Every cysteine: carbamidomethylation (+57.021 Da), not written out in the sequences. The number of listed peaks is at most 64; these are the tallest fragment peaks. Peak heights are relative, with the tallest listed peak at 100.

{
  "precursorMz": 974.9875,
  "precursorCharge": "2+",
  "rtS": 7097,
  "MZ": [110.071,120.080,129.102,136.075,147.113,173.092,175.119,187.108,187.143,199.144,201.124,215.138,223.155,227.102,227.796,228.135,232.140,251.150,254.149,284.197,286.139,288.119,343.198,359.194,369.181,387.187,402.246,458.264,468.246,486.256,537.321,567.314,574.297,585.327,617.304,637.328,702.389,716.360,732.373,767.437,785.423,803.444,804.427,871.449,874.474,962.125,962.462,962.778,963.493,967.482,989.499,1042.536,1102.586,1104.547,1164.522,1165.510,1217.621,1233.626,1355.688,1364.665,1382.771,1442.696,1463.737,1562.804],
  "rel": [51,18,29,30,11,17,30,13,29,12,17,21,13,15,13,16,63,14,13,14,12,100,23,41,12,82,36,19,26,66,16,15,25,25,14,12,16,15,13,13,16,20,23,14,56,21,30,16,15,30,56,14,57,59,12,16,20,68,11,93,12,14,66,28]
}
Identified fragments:
y1 +R 175.119
y3 +VQ 402.246
y5 +GD 574.297
y6 +K 702.389
y7 +T 803.444
y8 +A 874.474
y9 +D 989.499
y10 +L 1102.586
y11 +M 1233.626
y12 +M 1364.665
y13 +V 1463.737
y13^2+ 732.373
y14 +V 1562.804
b2 +TA 173.092
b3 +D 288.119
b4 +V 387.187
b5 +V 486.256
b6 +V 585.327
b7 +M 716.360
y7-H2O 785.423
b4-H2O 369.181
b5-H2O 468.246
b6-H2O 567.314
a4 359.194
a5 458.264
VV internal 199.144
VQ internal 228.135
ADV internal 286.139
Peptide call: TADVVVMMLDATKGDVQR
P(correct): 90%
PTMs: none | Molecular formula: C81H141N23O28S2 | Monoisotopic mass: 1947.9758 Da | Error: -7.9 ppm | Intensity explained: 58% | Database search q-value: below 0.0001 | Species: Mus musculus
Another precursor seems to contribute: TLQVETLVQPPESCTESAAIGDTLHIHYTGSLVDGR [z=4] - b2 215.138, y2 232.140, b3 343.198, y9 967.482, y10 1104.547, y11 1217.621

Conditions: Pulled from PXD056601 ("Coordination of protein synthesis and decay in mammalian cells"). Derived from Mus musculus. The digest was prepared with trypsin. Which instrument and fragmentation? Orbitrap Exploris 480 and HCD.